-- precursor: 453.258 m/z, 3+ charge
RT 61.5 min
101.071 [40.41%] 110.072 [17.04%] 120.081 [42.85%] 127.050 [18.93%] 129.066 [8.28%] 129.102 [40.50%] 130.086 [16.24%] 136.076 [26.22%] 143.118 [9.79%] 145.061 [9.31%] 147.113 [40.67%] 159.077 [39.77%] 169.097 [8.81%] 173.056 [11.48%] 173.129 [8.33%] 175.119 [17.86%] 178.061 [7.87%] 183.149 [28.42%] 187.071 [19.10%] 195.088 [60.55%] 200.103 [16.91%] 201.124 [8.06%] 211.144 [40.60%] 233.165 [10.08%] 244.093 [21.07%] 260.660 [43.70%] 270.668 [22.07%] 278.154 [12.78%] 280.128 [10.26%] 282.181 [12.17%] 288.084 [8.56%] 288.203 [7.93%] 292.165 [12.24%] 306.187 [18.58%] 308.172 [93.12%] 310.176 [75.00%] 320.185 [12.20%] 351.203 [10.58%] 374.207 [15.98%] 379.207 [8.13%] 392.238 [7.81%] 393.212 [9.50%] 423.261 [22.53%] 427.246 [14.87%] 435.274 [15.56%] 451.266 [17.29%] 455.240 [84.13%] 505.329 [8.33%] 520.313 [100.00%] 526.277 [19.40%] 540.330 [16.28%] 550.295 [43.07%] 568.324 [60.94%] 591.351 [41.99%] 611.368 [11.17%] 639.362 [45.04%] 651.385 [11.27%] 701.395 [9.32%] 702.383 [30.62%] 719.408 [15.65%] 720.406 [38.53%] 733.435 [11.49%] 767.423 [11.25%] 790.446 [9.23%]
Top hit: GHIFIAQAPLYK, 99%
Elemental formula: C66H100N16O15
Theoretical neutral mass: 1356.7554 Da
Matched intensity: 70%
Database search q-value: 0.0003
Protein match: DNA gyrase subunit B (gyrB, A0ABX6EFU8)
Protein positions: 541-552
Observed mass: 1356.752 Da
Residues the ladder does not order: G1-H2
Fragment matches:
ion	m/z
imm. Q	101.071
imm. H	110.072
imm. F	120.081
y1-18	129.102
y1-17	130.086
imm. Y	136.076
y1	147.113
internal-AP	169.097
internal-PL-28	183.149
b2	195.088
internal-AQ	200.103
internal-PL	211.144
y4^2	260.660
internal-APL	282.181
y2-18	292.165
b3	308.172
y2	310.176
b6^2	320.185
internal-PLY	374.207
y3	423.261
a4	427.246
b4	455.240
y4	520.313
a5	540.330
b5	568.324
y5	591.351
a6	611.368
b6	639.362
y6-17	702.383
y6	719.408
b7	767.423
y7	790.446

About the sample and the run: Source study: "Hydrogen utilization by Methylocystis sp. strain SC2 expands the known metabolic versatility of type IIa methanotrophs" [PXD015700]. The sample is from Methylocystis hydrogenophila. The sample: strain: SC2; material: cells. Proteins were digested with trypsin. Spectrometer: Q Exactive.